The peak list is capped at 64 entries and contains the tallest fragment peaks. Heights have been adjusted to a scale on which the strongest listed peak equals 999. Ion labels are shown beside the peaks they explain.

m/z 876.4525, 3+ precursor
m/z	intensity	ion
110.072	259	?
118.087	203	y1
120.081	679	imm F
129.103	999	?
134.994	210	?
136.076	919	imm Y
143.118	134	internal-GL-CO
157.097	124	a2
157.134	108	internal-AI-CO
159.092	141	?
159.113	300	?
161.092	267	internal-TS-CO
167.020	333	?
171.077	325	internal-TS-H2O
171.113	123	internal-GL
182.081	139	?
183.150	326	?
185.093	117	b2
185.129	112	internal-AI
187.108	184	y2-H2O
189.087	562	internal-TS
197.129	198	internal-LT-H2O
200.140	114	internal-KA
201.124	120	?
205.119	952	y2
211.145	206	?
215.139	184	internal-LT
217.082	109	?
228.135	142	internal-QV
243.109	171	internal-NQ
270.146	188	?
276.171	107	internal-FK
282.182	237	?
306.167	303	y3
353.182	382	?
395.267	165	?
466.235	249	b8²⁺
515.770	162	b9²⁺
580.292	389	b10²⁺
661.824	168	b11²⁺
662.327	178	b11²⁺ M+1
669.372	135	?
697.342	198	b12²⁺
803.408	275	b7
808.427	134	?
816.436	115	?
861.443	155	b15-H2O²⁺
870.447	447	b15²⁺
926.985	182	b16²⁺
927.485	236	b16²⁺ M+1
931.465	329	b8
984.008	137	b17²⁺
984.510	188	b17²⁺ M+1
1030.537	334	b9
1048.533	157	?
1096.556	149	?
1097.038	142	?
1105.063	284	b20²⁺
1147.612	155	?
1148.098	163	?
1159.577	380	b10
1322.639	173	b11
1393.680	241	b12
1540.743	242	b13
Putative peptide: SPEGRLYQVEYAFKAINQGGLTSV
Certainty: 99%
Modifications: none
Chemical formula: C118H183N31O37
Precursor mass error: -1.3 ppm
Explained intensity: 68%
Bonds covered: 15 of 23
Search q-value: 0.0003
Protein: Proteasome subunit alpha type-6 (PSMA6, P60900)
Taxon: Homo sapiens
Precursor neutral mass: 2626.336 Da
Residues the ladder does not order: S1-P2, E3-Y7, K14-A15, Q18-G20

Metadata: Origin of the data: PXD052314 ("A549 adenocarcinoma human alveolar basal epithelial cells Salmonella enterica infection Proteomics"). Species in the dataset: Escherichia coli and Homo sapiens. Sample details: strain: A549; material: cells. A protease was not used on the sample before the peptides were measured. How were the spectra acquired? On Orbitrap Exploris 480, using HCD.